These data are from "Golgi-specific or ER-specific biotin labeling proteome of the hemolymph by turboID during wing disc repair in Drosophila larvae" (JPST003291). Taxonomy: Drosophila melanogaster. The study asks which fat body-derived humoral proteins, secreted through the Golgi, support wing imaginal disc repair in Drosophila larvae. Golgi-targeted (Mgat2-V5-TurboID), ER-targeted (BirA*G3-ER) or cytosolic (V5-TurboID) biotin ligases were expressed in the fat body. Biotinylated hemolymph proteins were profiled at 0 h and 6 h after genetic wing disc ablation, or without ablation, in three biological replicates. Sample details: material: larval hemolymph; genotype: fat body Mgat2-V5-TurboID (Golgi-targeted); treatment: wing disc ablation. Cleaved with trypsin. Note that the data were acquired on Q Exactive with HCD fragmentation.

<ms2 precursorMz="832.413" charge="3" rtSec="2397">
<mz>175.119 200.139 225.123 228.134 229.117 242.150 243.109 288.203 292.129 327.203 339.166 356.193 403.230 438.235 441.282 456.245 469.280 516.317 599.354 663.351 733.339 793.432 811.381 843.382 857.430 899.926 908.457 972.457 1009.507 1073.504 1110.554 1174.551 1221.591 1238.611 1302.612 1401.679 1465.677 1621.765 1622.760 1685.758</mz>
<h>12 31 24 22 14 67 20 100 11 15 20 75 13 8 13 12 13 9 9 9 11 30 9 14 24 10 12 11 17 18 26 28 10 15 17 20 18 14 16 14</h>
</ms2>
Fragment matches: 175.12 = y1+; 288.20 = y2+; 403.23 = y3+; 516.32 = y4+; 663.35 = y5+; 857.43 = y7+; 972.46 = y8+; 1073.50 = y9+; 1174.55 = y10+; 1302.61 = y11+; 1465.68 = y12+; 733.34 = y12++; 1685.76 = y14+; 843.38 = y14++; 899.93 = y15++; 242.15 = b2+; 356.19 = b3+; 469.28 = b4+; 599.35 = y5-CH4SO+; 793.43 = y7-CH4SO+; 908.46 = y8-CH4SO+; 1009.51 = y9-CH4SO+; 1110.55 = y10-CH4SO+; 1238.61 = y11-CH4SO+; 1401.68 = y12-CH4SO+; 811.38 = y14-CH4SO++; 225.12 = b2-NH3+; 339.17 = b3-NH3+; 1621.77 = b14-NH3+; 441.28 = a4+; 200.14 = NI-CO internal; 228.13 = NI internal; 229.12 = VE internal; 243.11 = QN internal; 292.13 = YQ internal; 327.20 = NIV internal; 456.25 = NIVE internal; 1622.76 = b14-NH3+ isotope
Best candidate: IQNIVELGYYQTTDGHM(+15.99)IDLR
Match probability: 99%
Calculated mass: 2494.2162 Da
Bond coverage: 16 of 20
From protein: Larval serum protein 1 alpha chain (Lsp1alpha, P11995)
Taxon: Drosophila melanogaster
Order not fixed by the main ion series: I1-Q2, V5-E6, G8-Y9, G15-H16